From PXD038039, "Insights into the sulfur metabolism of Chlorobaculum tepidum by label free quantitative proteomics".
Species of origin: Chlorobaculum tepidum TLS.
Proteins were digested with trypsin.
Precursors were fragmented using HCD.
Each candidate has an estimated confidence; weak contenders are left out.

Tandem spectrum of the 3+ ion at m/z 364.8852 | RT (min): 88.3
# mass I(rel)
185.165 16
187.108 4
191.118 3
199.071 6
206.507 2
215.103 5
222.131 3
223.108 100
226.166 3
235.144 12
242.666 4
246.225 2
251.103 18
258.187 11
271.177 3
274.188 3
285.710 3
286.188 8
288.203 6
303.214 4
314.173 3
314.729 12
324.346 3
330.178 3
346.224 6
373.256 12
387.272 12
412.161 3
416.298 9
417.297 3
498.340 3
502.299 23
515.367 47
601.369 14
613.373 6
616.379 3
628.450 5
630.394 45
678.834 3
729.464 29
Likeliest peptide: ISYVDVIRK, 99%
Modified residues: none
Theoretical neutral mass: 1091.6339 Da
Precursor mass error: -0.1 ppm
Matched intensity: 36%
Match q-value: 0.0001
Protein: Uridylate kinase (pyrH, P59003)
Neutral mass: 1091.634 Da
Residues the ladder does not order: I1-Y3, R8-K9
Assignments:
m/z 303.214: y2
m/z 416.298: y3
m/z 515.367: y4
m/z 258.187: y4++
m/z 630.394: y5
m/z 729.464: y6
m/z 286.188: y2-NH3
m/z 498.340: y4-NH3
m/z 613.373: y5-NH3
m/z 314.173: internal VDV